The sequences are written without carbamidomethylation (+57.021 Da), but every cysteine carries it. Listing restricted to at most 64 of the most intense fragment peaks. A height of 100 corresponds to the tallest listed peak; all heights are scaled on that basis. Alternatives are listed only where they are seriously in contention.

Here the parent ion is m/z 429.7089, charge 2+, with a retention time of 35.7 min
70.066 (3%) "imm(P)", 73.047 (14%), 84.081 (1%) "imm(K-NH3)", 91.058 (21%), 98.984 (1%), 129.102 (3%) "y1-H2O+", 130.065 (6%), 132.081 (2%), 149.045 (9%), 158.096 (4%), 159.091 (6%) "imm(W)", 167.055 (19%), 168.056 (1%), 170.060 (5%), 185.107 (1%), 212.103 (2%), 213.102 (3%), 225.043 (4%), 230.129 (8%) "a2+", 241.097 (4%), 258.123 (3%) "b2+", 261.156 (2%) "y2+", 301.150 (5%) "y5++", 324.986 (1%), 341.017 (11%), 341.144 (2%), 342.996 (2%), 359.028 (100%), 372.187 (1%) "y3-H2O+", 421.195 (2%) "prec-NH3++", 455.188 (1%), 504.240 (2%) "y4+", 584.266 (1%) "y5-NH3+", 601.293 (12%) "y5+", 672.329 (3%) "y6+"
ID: WAPNENK
Estimated probability: 0.99
Alternative assignments: nothing close
Monoisotopic mass: 857.4032 Da; Explained intensity: 19%; Bonds covered: 4 of 6; Source protein: Actin-related protein 2/3 complex subunit 1B (ARPC1B, O15143); Protein positions: 104-110; Organism: Homo sapiens; Order not fixed by the main ion series: N4-E5, N6-K7

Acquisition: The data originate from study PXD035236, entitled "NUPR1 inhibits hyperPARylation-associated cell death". Sample species: Homo sapiens. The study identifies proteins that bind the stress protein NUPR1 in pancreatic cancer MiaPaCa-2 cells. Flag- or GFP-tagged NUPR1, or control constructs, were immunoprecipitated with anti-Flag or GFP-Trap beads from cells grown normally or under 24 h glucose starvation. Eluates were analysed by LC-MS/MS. Sample conditions: strain: MiaPaCa-2; material: cell lysate immunoprecipitate; genotype: Flag-NUPR1 overexpression; treatment: control (complete DMEM); time: 24 h; extract: anti-Flag immunoprecipitation. Cleaved with trypsin. The mass spectrometer used was Q Exactive Plus, with HCD as the fragmentation method.